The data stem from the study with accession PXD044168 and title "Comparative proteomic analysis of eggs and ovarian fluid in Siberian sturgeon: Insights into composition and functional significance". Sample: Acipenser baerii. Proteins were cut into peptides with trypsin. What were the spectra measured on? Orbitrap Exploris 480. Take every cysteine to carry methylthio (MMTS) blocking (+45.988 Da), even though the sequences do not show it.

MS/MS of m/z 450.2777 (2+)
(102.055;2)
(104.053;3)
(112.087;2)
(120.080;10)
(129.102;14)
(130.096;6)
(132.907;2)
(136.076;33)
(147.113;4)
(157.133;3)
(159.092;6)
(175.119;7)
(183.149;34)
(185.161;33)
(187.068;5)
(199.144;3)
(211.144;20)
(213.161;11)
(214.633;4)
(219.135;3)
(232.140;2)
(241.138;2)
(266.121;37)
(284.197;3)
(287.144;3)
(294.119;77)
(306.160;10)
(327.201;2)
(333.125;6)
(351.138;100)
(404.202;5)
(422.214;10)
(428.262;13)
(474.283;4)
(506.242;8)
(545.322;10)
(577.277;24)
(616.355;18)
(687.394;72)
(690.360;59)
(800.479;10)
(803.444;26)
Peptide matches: {"VLAAALWR": "high"}
Modifications: none | Calculated monoisotopic mass: 898.5389 Da | Backbone bonds with an ion: 6 of 7 | Order not shown by the fragments: L6-W7
Annotation:
mz,ion
112.087,immonium R-17
159.092,immonium W
175.119,y1
213.161,b2
284.197,b3
327.201,int. LAAA
474.283,y3
545.322,y4
616.355,y5
687.394,y6
800.479,y7